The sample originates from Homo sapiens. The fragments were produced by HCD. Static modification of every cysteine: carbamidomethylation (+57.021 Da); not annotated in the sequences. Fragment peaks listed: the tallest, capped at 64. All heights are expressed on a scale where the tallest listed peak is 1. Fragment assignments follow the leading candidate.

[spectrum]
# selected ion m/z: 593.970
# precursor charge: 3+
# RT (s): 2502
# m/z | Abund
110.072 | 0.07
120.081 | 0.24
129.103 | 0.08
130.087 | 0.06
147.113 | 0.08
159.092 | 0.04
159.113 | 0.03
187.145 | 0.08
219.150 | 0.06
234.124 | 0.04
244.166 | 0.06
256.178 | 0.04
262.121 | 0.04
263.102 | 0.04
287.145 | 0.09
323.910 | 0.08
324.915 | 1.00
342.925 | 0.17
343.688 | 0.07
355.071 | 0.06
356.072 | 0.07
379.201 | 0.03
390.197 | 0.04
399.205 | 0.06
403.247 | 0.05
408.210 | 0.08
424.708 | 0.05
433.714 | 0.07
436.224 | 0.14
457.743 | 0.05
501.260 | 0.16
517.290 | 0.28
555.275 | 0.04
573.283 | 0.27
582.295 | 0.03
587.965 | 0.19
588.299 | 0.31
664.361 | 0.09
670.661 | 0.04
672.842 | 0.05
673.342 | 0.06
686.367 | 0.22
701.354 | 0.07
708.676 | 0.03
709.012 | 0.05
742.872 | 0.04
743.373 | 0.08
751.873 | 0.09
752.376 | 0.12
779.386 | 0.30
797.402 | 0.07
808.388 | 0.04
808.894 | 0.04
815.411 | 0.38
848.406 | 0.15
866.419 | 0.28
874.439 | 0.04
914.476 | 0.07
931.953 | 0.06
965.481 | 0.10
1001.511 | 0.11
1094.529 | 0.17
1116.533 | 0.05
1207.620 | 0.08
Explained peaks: {"147.113": "y1 +K", "379.201": "y3 +TM", "436.224": "y4 +G", "573.283": "y5 +H", "287.145": "y5++", "686.367": "y6 +L", "343.688": "y6++", "815.411": "y7 +E", "408.210": "y7++", "914.476": "y8 +V", "457.743": "y8++", "1001.511": "y9 +S", "501.260": "y9++", "1116.533": "y10 +D", "256.178": "b2 +RV", "403.247": "b3 +F", "517.290": "b4 +N", "664.361": "b5 +F", "779.386": "b6 +D", "390.197": "b6++", "866.419": "b7 +S", "433.714": "b7++", "965.481": "b8 +V", "1094.529": "b9 +E", "1207.620": "b10 +L", "672.842": "b11++ +H", "701.354": "b12++ +G", "751.873": "b13++ +T", "129.103": "y1-H2O", "130.087": "y1-NH3", "555.275": "y5-H2O", "797.402": "y7-H2O", "399.205": "y7-H2O++", "848.406": "b7-H2O", "424.708": "b7-H2O++", "742.872": "b13-H2O++", "808.388": "b14-H2O++", "587.965": "precursor-H2O+++", "588.299": "precursor-NH3+++", "234.124": "int FN-CO", "262.121": "int FN", "263.102": "int FD", "110.072": "Imm-H", "120.081": "Imm-F", "673.342": "b11++ M+1", "752.376": "b13++ M+1", "808.894": "b14-H2O++ M+1"}
Call: RVFNFDSVELHGTMK
Est. probability: 0.99
Also possible: n/a
Mods: none | Elemental formula: C79H122N22O23S | Monoisotopic mass: 1778.8774 Da | Matched intensity: 73% | Bond coverage: 13 of 14 | Species: Homo sapiens | Neutral mass: 1778.888 Da | Residues whose order the peaks leave open: R1-V2